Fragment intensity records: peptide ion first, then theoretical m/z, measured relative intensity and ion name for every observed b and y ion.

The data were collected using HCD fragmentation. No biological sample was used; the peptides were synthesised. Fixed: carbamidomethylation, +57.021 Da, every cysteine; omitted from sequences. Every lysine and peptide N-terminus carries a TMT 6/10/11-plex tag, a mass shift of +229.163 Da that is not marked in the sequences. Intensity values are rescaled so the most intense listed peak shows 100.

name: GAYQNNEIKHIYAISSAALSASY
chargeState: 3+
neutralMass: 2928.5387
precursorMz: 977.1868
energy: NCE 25
ms2:
  182.08: 14  # y1
  269.11: 50  # y2
  427.18: 14  # y4
  540.27: 29  # y5
  611.30: 36  # y6
  738.91: 50  # b9^2
  807.44: 43  # b10^2
  863.99: 57  # b11^2
  945.52: 64  # b12^2
  981.04: 50  # b13^2
  1037.58: 100  # b14^2
  1081.09: 50  # b15^2
  1160.13: 43  # b17^2
  1195.65: 71  # b18^2
  1252.19: 36  # b19^2

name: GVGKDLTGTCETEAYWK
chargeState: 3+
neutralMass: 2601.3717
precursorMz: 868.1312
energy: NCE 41
ms2:
  287.19: 31  # b1
  363.21: 1  # y3^2
  376.28: 86  # y1
  386.26: 18  # b2
  400.77: 4  # b4^2
  443.28: 8  # b3
  458.29: 100  # b5^2
  514.83: 13  # b6^2
  562.36: 61  # y2
  565.35: 14  # b7^2
  593.86: 13  # b8^2
  644.39: 13  # b9^2
  724.40: 16  # b10^2
  725.42: 29  # y3
  788.92: 23  # b11^2
  796.46: 19  # y4
  800.54: 4  # b4
  839.45: 12  # b12^2
  903.97: 12  # b13^2
  915.57: 25  # b5
  925.50: 8  # y5
  939.49: 4  # b14^2
  1026.55: 8  # y6
  1028.65: 4  # b6
  1129.70: 4  # b7
  1155.59: 3  # y7
  1186.72: 3  # b8
  1315.62: 2  # y8

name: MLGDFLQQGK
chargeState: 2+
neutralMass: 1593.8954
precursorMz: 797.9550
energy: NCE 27
ms2:
  361.21: 53  # b1
  376.28: 15  # y1
  433.30: 36  # y2
  474.29: 40  # b2
  475.29: 7  # y6^2
  531.32: 11  # b3
  561.36: 31  # y3
  617.85: 5  # y9^2
  646.34: 100  # b4
  689.41: 26  # y4
  793.41: 21  # b5
  802.50: 19  # y5
  906.50: 20  # b6
  949.57: 58  # y6
  1064.59: 8  # y7
  1121.62: 22  # y8
  1162.61: 9  # b8
  1219.63: 5  # b9
  1234.70: 16  # y9

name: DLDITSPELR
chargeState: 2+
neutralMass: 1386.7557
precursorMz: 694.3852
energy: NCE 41
ms2:
  175.12: 55  # y1
  288.20: 60  # y2
  345.20: 45  # b1
  458.28: 11  # b2
  514.30: 12  # y4
  573.31: 100  # b3
  601.33: 7  # y5
  686.39: 21  # b4
  702.38: 7  # y6
  787.44: 13  # b5
  815.46: 31  # y7
  874.47: 10  # b6
  930.49: 5  # y8
  1043.57: 13  # y9
  1100.57: 3  # b8

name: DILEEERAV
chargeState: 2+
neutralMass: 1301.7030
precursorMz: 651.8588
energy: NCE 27
ms2:
  118.09: 3  # y1
  189.12: 10  # y2
  345.20: 25  # b1
  345.22: 17  # y3
  458.28: 18  # b2
  474.27: 100  # y4
  557.80: 69  # b7^2
  571.37: 21  # b3
  593.32: 19  # b8^2
  603.31: 45  # y5
  700.41: 40  # b4
  829.45: 64  # b5
  845.44: 11  # y7
  958.49: 36  # b6

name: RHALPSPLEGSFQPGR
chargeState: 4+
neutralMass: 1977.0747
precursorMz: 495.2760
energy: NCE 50
ms2:
  165.10: 23  # y3^2
  175.12: 84  # y1
  232.14: 24  # y2
  262.17: 18  # b2^2
  297.69: 54  # b3^2
  329.19: 100  # y3
  330.20: 16  # b7^3
  354.23: 82  # b4^2
  386.27: 28  # b1
  402.76: 44  # b5^2
  446.27: 70  # b6^2
  457.25: 14  # y4
  494.80: 12  # b7^2
  523.33: 7  # b2
  551.34: 8  # b8^2
  594.37: 24  # b3
  604.32: 13  # y5
  707.45: 44  # b4
  748.37: 16  # y7
  877.42: 4  # y8
  891.54: 7  # b6

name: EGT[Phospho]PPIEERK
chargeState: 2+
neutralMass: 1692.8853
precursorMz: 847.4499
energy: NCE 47
ms2:
  359.21: 100  # b1
  376.28: 96  # y1
  416.23: 54  # b2
  500.80: 8  # y6^2
  532.38: 32  # y2
  549.33: 29  # y7^2
  661.42: 53  # y3
  790.46: 9  # y4
  1000.60: 14  # y6
  1097.65: 51  # y7

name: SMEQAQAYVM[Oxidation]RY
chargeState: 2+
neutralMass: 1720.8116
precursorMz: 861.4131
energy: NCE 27
ms2:
  317.20: 46  # b1
  338.18: 22  # y2
  448.24: 30  # b2
  577.29: 85  # b3
  584.29: 15  # y4
  705.34: 50  # b4
  776.38: 53  # b5
  818.39: 26  # y6
  904.44: 76  # b6
  946.45: 19  # y7
  975.48: 93  # b7
  1017.48: 23  # y8
  1138.54: 100  # b8
  1145.54: 41  # y9
  1237.61: 73  # b9
  1274.58: 23  # y10
  1405.62: 18  # y11

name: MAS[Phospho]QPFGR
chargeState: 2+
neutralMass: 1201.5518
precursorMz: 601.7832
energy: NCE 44
ms2:
  175.12: 100  # y1
  232.14: 20  # y2
  361.21: 76  # b1
  379.21: 6  # y3
  432.25: 40  # b2
  476.26: 68  # y4
  604.32: 10  # y5